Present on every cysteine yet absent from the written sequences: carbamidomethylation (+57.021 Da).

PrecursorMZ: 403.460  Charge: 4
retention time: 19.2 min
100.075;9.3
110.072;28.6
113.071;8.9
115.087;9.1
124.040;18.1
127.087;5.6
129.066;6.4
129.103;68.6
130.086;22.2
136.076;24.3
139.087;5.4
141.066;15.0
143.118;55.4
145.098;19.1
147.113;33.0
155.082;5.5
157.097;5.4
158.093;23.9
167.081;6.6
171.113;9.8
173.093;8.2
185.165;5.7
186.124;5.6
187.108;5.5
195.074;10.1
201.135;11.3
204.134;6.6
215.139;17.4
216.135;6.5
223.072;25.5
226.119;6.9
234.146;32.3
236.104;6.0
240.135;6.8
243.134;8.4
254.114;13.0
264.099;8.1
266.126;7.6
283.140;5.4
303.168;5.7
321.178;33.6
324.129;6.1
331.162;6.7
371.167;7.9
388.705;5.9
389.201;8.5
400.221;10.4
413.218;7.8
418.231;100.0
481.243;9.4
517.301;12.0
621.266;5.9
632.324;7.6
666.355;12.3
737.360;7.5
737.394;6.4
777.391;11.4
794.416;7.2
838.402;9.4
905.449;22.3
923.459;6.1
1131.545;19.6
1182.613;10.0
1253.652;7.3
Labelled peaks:
mz,ion
147.113,y1
234.146,y2
321.178,y3
418.231,y4
517.301,y5
632.324,y6
1182.613,y11
1253.652,y12
129.103,y1-H2O
130.086,y1-NH3
216.135,y2-H2O
303.168,y3-H2O
400.221,y4-H2O
481.243,b10-H2O++
158.093,a2
266.126,AGH internal
324.129,GHE internal
110.072,imm H
Candidates:
#1 NAATAGHEKVDVPSSK - near certain, 99%
Mods: none; Elemental formula: C67H111N21O25; Calculated monoisotopic mass: 1609.8060 Da; Share of listed intensity explained: 46%; Bonds covered: 8 of 15; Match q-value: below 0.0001; Protein: Small ribosomal subunit protein uS8 (rpsH, A0A0B7GXN3); Location: 16-31

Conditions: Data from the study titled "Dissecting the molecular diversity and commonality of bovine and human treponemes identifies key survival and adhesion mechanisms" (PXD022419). Sample conditions: material: cell pellet. Cleaved with trypsin. Instrument = Q Exactive.